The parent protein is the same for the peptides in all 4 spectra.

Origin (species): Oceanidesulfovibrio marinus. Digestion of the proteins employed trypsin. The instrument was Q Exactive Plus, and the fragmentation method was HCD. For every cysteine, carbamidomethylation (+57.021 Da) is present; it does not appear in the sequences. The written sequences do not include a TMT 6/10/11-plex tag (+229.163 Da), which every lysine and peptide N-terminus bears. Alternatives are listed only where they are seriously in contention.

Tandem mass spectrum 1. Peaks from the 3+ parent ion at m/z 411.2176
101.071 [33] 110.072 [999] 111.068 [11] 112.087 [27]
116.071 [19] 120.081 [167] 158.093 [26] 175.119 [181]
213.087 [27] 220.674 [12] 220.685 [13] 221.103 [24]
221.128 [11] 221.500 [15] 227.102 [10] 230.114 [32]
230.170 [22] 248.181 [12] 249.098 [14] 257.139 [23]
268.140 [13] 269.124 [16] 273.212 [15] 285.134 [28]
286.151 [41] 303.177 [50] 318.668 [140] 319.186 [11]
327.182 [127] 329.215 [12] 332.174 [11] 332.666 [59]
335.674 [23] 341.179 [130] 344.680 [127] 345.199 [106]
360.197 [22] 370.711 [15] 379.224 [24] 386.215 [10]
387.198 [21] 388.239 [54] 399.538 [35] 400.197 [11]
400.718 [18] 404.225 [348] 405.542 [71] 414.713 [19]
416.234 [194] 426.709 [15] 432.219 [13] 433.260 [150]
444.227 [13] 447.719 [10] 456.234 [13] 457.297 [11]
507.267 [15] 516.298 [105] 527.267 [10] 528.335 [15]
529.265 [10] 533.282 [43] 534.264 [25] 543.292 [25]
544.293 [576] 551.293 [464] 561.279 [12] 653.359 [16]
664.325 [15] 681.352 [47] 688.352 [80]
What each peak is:
101.071 → imm. Q
110.072 → imm. H
112.087 → imm. R-NH3
120.081 → imm. F
158.093 → y1-NH3+
175.119 → y1+
230.114 → TQ internal
230.170 → whole tag
257.139 → HF-CO internal
285.134 → HF internal
286.151 → y2-NH3+
303.177 → y2+
332.174 → b4-H2O++
332.666 → b4-NH3++
335.674 → y5-H2O++
341.179 → b4++
344.680 → y5++
345.199 → b1+
386.215 → y3-H2O+
387.198 → y3-NH3+
388.239 → a2+
400.197 → y6-NH3++
404.225 → y3+
405.542 → prec-NH3+++
414.713 → b5++
416.234 → b2+
444.227 → y7++
456.234 → b6-H2O++
516.298 → a3+
527.267 → b3-NH3+
529.265 → b7++
533.282 → y4-H2O+
534.264 → y4-NH3+
544.293 → b3+
551.293 → y4+
653.359 → a4+
664.325 → b4-NH3+
681.352 → b4+
688.352 → y5+
Interpretation: DAQHFTQR
Est. probability: 0.99

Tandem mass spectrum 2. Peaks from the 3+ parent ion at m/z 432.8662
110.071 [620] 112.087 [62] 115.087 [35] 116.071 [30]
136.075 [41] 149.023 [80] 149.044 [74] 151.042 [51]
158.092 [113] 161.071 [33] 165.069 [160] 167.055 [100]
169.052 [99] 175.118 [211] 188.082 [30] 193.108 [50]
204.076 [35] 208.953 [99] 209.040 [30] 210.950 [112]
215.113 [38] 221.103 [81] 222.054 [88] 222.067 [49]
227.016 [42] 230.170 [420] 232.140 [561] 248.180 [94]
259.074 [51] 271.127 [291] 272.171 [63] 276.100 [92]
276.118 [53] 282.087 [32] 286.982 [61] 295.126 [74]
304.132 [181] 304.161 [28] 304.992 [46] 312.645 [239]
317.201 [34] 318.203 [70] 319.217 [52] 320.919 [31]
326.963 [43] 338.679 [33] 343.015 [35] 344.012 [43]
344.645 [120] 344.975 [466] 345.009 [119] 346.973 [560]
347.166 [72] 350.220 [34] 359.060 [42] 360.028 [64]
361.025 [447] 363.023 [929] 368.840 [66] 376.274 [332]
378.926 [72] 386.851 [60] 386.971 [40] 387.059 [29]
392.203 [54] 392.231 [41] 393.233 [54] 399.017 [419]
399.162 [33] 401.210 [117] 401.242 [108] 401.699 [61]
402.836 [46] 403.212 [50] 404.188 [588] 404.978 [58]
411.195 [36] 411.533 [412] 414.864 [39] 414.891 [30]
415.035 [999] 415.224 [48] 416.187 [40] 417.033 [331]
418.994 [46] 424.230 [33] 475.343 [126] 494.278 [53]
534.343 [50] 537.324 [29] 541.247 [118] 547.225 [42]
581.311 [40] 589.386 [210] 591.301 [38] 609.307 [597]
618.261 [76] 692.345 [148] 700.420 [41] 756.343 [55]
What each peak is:
110.071 → imm. H
112.087 → imm. R-NH3
136.075 → imm. Y
158.092 → y1-NH3+
175.118 → y1+
215.113 → y2-NH3+
230.170 → whole tag
232.140 → y2+
271.127 → y5++
312.645 → y6-CH4SO++
344.645 → y6++
347.166 → y3+
393.233 → b1+
404.188 → y4+
411.533 → prec-CH4SO+++
494.278 → b2+
541.247 → y5+
581.311 → a3+
591.301 → b3-H2O+
609.307 → b3+
692.345 → b4-CH4SO+
756.343 → b4+
Interpretation: YTDM(ox)HGDGR
Est. probability: 0.99

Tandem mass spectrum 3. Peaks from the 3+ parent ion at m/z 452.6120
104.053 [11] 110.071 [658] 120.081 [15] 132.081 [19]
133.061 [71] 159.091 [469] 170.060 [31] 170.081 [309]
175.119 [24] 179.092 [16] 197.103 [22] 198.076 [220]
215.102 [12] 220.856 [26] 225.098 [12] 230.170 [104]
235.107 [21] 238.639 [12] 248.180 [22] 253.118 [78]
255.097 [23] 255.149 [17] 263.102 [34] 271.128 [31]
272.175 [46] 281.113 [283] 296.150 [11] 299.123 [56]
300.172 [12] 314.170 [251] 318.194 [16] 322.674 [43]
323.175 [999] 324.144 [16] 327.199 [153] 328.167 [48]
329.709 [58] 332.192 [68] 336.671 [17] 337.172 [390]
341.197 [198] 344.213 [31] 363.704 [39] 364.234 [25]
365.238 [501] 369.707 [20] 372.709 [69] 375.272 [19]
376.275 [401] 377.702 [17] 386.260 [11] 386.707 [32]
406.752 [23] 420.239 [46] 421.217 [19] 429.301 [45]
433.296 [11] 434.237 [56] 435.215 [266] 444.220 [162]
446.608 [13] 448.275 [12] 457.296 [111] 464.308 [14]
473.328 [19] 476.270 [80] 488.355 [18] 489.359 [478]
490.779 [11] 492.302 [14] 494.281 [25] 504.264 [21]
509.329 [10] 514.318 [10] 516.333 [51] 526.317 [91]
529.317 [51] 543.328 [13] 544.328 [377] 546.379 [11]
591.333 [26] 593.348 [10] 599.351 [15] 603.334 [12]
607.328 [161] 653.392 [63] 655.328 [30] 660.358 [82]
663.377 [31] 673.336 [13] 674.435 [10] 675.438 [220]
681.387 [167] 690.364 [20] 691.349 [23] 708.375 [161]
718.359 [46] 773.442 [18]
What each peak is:
110.071 → imm. H
159.091 → imm. W
230.170 → whole tag
329.709 → y3-NH3++
332.192 → b5-H2O++
341.197 → b5++
344.213 → b2+
376.275 → y1+
406.752 → y4++
429.301 → a3+
434.237 → b6++
446.608 → prec-H2O+++
457.296 → b3+
489.359 → y2+
490.779 → b7++
516.333 → a4+
526.317 → b4-H2O+
544.328 → b4+
653.392 → a5+
663.377 → b5-H2O+
675.438 → y3+
681.387 → b5+
Interpretation: GGLSHWIK
Est. probability: 0.99

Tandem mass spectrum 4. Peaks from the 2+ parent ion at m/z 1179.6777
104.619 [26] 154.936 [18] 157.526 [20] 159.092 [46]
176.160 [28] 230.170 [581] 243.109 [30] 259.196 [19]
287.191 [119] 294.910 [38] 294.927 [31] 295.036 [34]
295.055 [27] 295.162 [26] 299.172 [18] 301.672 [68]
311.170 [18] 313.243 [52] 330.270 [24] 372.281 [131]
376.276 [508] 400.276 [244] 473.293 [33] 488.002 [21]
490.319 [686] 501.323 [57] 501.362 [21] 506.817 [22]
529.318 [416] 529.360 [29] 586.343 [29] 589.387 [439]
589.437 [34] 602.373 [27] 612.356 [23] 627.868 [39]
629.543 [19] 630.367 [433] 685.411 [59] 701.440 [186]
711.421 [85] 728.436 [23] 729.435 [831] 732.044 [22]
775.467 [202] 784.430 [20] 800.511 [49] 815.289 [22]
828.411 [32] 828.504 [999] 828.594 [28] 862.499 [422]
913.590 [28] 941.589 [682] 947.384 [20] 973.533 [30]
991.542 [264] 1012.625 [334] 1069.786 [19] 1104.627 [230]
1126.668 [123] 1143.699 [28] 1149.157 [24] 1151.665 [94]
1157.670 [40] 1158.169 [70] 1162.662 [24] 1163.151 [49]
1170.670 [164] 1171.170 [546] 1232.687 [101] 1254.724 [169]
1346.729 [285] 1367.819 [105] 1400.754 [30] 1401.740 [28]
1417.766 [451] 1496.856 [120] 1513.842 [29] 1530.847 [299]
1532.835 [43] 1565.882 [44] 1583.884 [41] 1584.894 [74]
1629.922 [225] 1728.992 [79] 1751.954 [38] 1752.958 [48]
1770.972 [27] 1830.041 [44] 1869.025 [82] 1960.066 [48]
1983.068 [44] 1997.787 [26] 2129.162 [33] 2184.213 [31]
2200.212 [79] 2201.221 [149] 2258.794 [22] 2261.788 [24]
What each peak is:
159.092 → imm. W
230.170 → whole tag
243.109 → NQ internal
259.196 → a1+
287.191 → b1+
299.172 → IAN internal
372.281 → a2+
376.276 → y1+
400.276 → b2+
473.293 → y2-NH3+
490.319 → y2+
501.323 → a3+
529.318 → b3+
589.387 → y3+
602.373 → a4+
612.356 → b4-H2O+
630.367 → b4+
701.440 → a5+
711.421 → b5-H2O+
729.435 → b5+
775.467 → y4+
800.511 → a6+
828.504 → b6+
862.499 → y5+
913.590 → a7+
941.589 → b7+
973.533 → y6-H2O+
991.542 → y6+
1012.625 → b8+
1104.627 → y7+
1126.668 → b9+
1170.670 → prec-H2O++
1171.170 → prec-NH3++
1232.687 → y8+
1254.724 → b10+
1346.729 → y9+
1367.819 → b11+
1417.766 → y10+
1496.856 → b12+
1530.847 → y11+
1565.882 → b13-H2O+
1583.884 → b13+
1584.894 → b13+ isotope
1629.922 → y12+
1728.992 → y13+
1751.954 → b14-H2O+
1752.958 → b14-H2O+ isotope
1830.041 → y14+
1869.025 → b15+
1983.068 → b16+
Interpretation: GIETVVIANQIESWVNK
Est. probability: 0.99

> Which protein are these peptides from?
Periplasmic [NiFe] hydrogenase large subunit (DQK91_07035, A0A6P1ZIP9).

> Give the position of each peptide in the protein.
DAQHFTQR (59-66), YTDMHGDGR (348-356), GIETVVIANQIESWVNK (418-434), GGLSHWIK (467-474).

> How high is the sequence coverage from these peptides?
8% of the protein: 42 of 554 residues.